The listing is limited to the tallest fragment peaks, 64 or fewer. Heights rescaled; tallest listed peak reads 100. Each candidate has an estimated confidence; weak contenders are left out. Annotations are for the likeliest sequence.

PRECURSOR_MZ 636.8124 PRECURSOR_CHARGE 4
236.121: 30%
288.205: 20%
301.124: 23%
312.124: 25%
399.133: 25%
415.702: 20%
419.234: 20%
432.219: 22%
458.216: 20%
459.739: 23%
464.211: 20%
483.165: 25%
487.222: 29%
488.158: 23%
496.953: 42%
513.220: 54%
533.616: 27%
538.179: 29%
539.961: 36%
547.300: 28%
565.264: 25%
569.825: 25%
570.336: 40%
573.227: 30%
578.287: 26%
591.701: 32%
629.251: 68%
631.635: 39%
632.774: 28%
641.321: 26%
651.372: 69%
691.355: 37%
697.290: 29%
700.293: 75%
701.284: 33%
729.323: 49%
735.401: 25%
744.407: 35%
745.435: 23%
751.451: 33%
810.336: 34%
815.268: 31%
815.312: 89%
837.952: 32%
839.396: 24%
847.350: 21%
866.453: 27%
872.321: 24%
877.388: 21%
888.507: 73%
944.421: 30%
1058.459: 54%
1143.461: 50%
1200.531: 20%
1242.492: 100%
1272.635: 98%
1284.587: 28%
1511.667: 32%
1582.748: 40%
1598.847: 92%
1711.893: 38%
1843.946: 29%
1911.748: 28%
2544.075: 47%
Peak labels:
| m/z | ion |
|---|---|
| 487.222 | int. SVYH |
| 569.825 | y10^2+ |
| 629.251 | b6 |
| 651.372 | y11^2+ |
| 700.293 | b7 |
| 735.401 | y13-H2O^2+ |
| 744.407 | y13^2+ |
| 751.451 | y7 |
| 815.312 | b8 |
| 872.321 | b9 |
| 888.507 | y8 |
| 1598.847 | y14-NH3 |
| 1711.893 | y16-H2O |
Matches:
* M[Oxidation]VVN[Ammonia-loss]EGADGGQSVYHIHLHVLGGR, less likely, 35%
Precursor neutral mass: 2543.220 Da

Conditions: organism=Mus musculus. Digestion enzyme: trypsin. Instrument: timsTOF Pro. Charge deconvolution was applied to those fragments whose charge was readable.